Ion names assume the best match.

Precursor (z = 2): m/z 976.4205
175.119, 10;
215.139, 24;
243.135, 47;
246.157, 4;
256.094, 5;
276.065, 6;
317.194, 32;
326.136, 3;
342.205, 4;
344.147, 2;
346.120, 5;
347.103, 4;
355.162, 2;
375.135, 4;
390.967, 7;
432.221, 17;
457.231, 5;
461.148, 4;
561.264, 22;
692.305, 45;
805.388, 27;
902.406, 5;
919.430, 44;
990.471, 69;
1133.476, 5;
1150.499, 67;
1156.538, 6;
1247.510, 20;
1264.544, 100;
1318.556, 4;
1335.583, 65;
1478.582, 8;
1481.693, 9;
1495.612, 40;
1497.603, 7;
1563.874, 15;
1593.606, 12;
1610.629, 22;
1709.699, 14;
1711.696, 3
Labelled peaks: 175.119 = y1 +R, 246.157 = y2 +A, 317.194 = y3 +A, 432.221 = y4 +D, 561.264 = y5 +E, 692.305 = y6 +M, 805.388 = y7 +L, 919.430 = y8 +N, 990.471 = y9 +A, 1150.499 = y10 +C(+57.02), 1264.544 = y11 +N, 1335.583 = y12 +A, 1495.612 = y13 +C(+57.02), 1610.629 = y14 +D, 1709.699 = y15 +V, 243.135 = b2 +IE, 342.205 = b3 +V, 457.231 = b4 +D, 902.406 = y8-NH3, 1133.476 = y10-NH3, 1247.510 = y11-NH3, 1318.556 = y12-NH3, 1478.582 = y13-NH3, 1593.606 = y14-NH3, 215.139 = a2, 276.065 = internal-DC(+57.02), 326.136 = internal-EVD-H2O, 344.147 = internal-EVD, 346.120 = internal-C(+57.02)AN, 347.103 = internal-DC(+57.02)A, 375.135 = internal-VDC(+57.02), 461.148 = internal-DC(+57.02)AN
Peptide: IEVDC(+57.02)ANC(+57.02)ANLMEDAAR [99%]
Mods: carbamidomethylation on C5 and carbamidomethylation on C8 | Monoisotopic mass: 1950.8234 Da | Mass error: +1.6 ppm | Protein match: Heavy metal-associated domain protein (FUT82_14390, A0A0B7H131) | Neutral mass: 1950.826 Da | Order taken from the database: I1-E2

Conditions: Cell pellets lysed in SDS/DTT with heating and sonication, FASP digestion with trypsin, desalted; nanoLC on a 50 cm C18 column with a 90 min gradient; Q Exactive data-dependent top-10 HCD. Digest: trypsin. Note that the instrument was Q Exactive.